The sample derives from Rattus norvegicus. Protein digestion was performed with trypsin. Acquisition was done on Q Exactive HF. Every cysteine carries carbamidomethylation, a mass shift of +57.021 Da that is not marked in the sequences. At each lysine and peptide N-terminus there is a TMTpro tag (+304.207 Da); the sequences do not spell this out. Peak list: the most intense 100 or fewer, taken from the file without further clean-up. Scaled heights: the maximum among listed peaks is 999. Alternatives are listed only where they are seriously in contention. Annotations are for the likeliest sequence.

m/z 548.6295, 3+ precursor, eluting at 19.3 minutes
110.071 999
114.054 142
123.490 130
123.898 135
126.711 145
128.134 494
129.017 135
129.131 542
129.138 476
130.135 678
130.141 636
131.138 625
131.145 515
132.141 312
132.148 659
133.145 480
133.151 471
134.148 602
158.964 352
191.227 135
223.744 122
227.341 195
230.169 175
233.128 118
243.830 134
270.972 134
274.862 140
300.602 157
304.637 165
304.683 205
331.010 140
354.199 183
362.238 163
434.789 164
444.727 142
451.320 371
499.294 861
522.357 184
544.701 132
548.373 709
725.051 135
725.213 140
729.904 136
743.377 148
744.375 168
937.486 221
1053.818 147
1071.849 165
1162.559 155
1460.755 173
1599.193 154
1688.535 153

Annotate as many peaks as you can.
110.071 → Imm-H
128.134 → reporter
129.131 → reporter
129.138 → reporter
130.135 → reporter
130.141 → reporter
131.138 → reporter
131.145 → reporter
132.141 → reporter
132.148 → reporter
133.145 → reporter
133.151 → reporter
134.148 → reporter
354.199 → b4(2+)
362.238 → b1
451.320 → y1
499.294 → b2
522.357 → y2
937.486 → y6

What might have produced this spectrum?
#1 GHHAGNEDAK (confident)